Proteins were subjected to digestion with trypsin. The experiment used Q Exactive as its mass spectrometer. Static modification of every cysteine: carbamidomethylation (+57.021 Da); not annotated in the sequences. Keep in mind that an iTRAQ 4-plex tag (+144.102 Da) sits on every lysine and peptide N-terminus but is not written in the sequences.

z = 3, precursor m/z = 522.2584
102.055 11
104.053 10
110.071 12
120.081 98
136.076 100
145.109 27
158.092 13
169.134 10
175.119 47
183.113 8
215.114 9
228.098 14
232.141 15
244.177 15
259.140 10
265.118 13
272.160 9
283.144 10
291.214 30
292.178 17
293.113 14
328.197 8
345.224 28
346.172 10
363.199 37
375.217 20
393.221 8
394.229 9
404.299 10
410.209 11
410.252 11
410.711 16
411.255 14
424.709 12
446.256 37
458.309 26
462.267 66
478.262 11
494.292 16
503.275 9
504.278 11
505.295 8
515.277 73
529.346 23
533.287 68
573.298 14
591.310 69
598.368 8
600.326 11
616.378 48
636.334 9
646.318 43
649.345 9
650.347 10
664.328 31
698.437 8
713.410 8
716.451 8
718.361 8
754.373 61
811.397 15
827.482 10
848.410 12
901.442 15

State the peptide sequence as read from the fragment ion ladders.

The precursor at m/z 522.2584, charge 3+, has a neutral mass of 1563.753 Da.

y series | from C-terminus | start H2O + H+ (19.018):
y1 175.119: +156.101 = R
y3 363.199: +188.080 = possibly G + M, or S + T (order not shown)
y4 462.267: +99.068 = V
y5 591.310: +129.043 = E
y6 754.373: +163.063 = Y
y7 901.442: +147.069 = F
From the final y ion to the whole peptide (MH+): 663.32 = a gap of unknown composition

With a proton (1.007) as the starting point, the b ladder from the N-terminus reads:
b1 244.177: +243.170 = V with the terminal +144.10
b2 375.217: +131.040 = M
b3 446.256: +71.039 = A
b4 533.287: +87.031 = S
b5 664.328: +131.041 = M
b6 811.397: +147.069 = F

Putting the steps together: VMASMFYEV<gap 188.080>R. This is not a full sequence.

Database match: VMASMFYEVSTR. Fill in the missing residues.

Gap 188.080 -> ST (188.080)
Calculated mass 1563.755 Da; observed 1563.753 Da.

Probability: 99%
Assignments: 102.055 imm. E; 104.053 imm. M; 120.081 imm. F; 136.076 imm. Y; 145.109 whole tag; 158.092 y1-NH3; 175.119 y1; 244.177 b1; 259.140 y2-NH3; 265.118 internal YE-CO; 293.113 internal YE; 346.172 y3-NH3; 363.199 y3; 375.217 b2; 446.256 b3; 462.267 y4; 505.295 a4; 515.277 b4-H2O; 533.287 b4; 573.298 y5-H2O; 591.310 y5; 636.334 a5; 646.318 b5-H2O; 664.328 b5; 754.373 y6; 811.397 b6; 901.442 y7